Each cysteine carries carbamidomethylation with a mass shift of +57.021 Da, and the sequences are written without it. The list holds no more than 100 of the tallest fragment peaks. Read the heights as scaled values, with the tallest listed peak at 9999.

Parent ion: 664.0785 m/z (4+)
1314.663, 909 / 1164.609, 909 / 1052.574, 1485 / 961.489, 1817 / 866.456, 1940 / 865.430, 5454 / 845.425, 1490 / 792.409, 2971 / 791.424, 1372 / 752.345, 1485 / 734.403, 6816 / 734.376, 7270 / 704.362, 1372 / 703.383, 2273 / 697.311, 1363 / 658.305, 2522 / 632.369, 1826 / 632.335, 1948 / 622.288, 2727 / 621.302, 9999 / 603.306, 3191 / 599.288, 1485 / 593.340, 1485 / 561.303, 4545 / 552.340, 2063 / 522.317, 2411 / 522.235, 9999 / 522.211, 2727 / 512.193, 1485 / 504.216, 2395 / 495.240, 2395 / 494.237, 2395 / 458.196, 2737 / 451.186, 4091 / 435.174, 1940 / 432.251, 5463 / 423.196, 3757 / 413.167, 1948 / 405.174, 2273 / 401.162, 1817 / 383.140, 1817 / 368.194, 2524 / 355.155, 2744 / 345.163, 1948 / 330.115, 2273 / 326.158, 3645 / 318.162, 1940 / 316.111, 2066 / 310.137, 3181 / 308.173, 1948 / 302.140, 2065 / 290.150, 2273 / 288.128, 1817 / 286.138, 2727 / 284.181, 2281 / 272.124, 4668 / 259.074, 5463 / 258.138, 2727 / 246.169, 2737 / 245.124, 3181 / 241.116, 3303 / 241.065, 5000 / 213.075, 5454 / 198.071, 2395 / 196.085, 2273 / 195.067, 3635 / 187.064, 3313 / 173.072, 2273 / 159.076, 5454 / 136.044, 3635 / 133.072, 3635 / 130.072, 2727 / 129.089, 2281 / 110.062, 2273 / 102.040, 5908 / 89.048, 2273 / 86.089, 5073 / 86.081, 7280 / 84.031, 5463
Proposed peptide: PDTHAVIMIGEIGGTAEEEAAEWVK (confidence 90%)
Mods: none; Monoisotopic mass: 2652.2741 Da; Matched intensity: 26%; Backbone bonds with an ion: 8 of 24; Protein's organism: Bacillus subtilis; Measured neutral mass: 2652.285 Da; Specificity: one end was not made by the enzyme
Annotated peaks: {"internal EAA": 272.124, "a3": 286.138, "internal HAV": 308.173, "a4": 423.196, "b4": 451.186, "a5": 494.237, "b5-H2O": 504.216, "b5": 522.235, "y4": 561.303, "b6": 621.302, "y5": 632.335, "y6": 703.383, "b7": 734.376, "b8": 865.430}

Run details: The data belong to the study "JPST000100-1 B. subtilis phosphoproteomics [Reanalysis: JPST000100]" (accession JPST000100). This one is from Bacillus subtilis. Conditions of this sample: extract: phosphopeptide enrichment. Protein digestion was performed with trypsin. The peptides were measured on TripleTOF 5600.